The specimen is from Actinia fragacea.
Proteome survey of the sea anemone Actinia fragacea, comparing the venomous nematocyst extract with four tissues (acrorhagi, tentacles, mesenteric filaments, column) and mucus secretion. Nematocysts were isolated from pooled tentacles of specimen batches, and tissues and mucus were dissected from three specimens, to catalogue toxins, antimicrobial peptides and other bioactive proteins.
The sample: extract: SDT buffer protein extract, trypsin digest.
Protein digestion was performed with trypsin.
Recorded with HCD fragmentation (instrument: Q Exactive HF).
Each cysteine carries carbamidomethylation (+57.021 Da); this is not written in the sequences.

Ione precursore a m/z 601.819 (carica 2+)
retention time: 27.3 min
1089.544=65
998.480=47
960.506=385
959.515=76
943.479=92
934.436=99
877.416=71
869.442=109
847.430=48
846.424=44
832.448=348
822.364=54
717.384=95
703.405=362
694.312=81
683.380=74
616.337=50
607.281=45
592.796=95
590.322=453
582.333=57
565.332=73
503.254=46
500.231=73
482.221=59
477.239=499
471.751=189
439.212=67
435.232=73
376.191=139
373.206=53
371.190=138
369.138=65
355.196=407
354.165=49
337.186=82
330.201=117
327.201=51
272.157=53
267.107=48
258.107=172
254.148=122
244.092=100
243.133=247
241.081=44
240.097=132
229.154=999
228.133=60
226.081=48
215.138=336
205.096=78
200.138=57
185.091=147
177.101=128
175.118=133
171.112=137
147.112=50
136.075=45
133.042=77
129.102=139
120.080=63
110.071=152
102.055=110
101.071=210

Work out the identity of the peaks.
y1 +R	175.118
y3 +SN	376.191
y4 +T	477.239
y5 +I	590.322
y6 +L	703.405
y7 +E	832.448
y8 +Q	960.506
y9 +E	1089.544
b2 +LE	243.133
b3 +Q	371.190
b4 +E	500.231
y8-NH3	943.479
y8-H2O 2+	471.751
b3-NH3	354.165
b4-H2O	482.221
a2	215.138
internal EQ-H2O	240.097
internal EQ	258.107
immonium Q	101.071
immonium E	102.055

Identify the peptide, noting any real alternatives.
LEQELITSNR (prob. 0.99)